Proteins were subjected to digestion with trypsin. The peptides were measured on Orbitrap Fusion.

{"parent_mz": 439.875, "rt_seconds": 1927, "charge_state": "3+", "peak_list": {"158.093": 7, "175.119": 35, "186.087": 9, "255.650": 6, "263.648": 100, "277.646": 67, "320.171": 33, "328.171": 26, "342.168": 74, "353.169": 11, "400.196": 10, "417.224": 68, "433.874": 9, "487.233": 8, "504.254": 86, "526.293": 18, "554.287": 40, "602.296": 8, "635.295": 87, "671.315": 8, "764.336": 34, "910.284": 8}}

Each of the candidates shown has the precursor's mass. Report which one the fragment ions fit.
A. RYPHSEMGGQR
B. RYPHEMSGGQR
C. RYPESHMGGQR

Answer: B
How many b and y ions does each candidate match? 6 for A, 9 for B and 3 for C.

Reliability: 99%
Fragment matches: 158.093 y1-NH3, 175.119 y1, 186.087 int. GQ, 277.646 b4 2+, 320.171 b2, 342.168 b5 2+, 400.196 b3-NH3, 417.224 b3, 433.874 p-H2O 3+, 504.254 y5, 526.293 a4, 554.287 b4, 635.295 y6, 764.336 y7